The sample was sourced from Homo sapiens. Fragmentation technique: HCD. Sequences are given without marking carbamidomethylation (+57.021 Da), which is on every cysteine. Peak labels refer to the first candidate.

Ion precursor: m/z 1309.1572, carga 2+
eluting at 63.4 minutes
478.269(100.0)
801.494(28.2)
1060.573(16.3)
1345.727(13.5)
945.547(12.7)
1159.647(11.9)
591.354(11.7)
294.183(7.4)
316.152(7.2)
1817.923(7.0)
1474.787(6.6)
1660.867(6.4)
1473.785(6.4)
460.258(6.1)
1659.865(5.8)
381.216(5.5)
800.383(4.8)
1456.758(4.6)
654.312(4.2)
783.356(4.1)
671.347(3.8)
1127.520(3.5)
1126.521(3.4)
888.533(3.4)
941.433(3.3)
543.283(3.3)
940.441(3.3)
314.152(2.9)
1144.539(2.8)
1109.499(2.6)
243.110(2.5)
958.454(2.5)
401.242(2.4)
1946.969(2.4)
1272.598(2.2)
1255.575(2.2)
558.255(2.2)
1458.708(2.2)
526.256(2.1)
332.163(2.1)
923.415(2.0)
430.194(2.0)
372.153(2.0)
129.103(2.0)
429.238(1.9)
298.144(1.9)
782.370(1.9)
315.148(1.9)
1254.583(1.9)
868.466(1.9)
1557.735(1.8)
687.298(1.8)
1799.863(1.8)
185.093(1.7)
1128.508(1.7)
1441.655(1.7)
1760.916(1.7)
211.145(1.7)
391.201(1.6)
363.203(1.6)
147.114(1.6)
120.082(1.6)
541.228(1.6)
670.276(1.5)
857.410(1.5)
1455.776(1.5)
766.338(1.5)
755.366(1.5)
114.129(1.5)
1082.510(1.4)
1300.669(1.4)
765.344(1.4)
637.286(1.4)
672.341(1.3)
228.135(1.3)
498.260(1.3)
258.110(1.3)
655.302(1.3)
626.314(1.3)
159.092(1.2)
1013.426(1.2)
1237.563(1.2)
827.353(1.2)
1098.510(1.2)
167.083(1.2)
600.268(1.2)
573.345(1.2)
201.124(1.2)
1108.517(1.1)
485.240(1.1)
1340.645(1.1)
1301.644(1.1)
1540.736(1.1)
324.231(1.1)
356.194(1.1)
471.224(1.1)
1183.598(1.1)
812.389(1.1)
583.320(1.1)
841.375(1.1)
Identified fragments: {"y4": 478.27, "y7": 801.49, "y10": 1060.57, "y12": 1345.73, "y9": 945.55, "y11": 1159.65, "y5": 591.35, "y2": 294.18, "b3": 316.15, "y16": 1817.92, "y13 M+1": 1474.79, "y14 M+1": 1660.87, "y13": 1473.79, "y4-H2O": 460.26, "y14": 1659.87, "y3": 381.22, "b7": 800.38, "y13-NH3": 1456.76, "b6-NH3": 654.31, "b7-NH3": 783.36, "b6": 671.35, "b10-NH3": 1127.52, "b10-H2O": 1126.52, "y8": 888.53, "b9-NH3": 941.43, "b5": 543.28, "b9-H2O": 940.44, "int. PSF-H2O": 314.15, "b10": 1144.54, "int. NQ": 243.11, "b9": 958.45, "a4": 401.24, "y17": 1946.97, "b11": 1272.60, "b11-NH3": 1255.58, "b5-NH3": 526.26, "int. PSF": 332.16, "int. SDLN": 430.19, "int. NQE": 372.15, "y1-H2O": 129.10, "b4": 429.24, "b3-H2O": 298.14, "b7-H2O": 782.37, "int. WQ": 315.15, "b11-H2O": 1254.58, "b13": 1557.74, "int. SP": 185.09, "b12-NH3": 1441.66, "y15": 1760.92, "int. PL": 211.15, "y3-H2O": 363.20, "y1": 147.11, "immonium F": 120.08, "b8": 857.41, "y13-H2O": 1455.78, "int. LN": 228.14, "int. QE": 258.11, "immonium W": 159.09, "int. SP-H2O": 167.08, "y5-H2O": 573.35, "b2": 201.12, "int. LNQE": 485.24, "int. PLL": 324.23, "int. LNQ": 356.19, "int. DLNQ": 471.22}
Suggested sequence: LSDLNQEGTWQWVDGSPLLPSFK [very high, 99%]
Modifications: none | Formula: C120H177N29O37 | Calculated monoisotopic mass: 2616.2860 Da | Precursor error: +5.3 ppm | Matched intensity: 88% | Backbone bonds with an ion: 20 of 22 | Protein's organism: Homo sapiens | Neutral mass: 2616.300 Da | Order taken from the database: L1-S2, P17-L18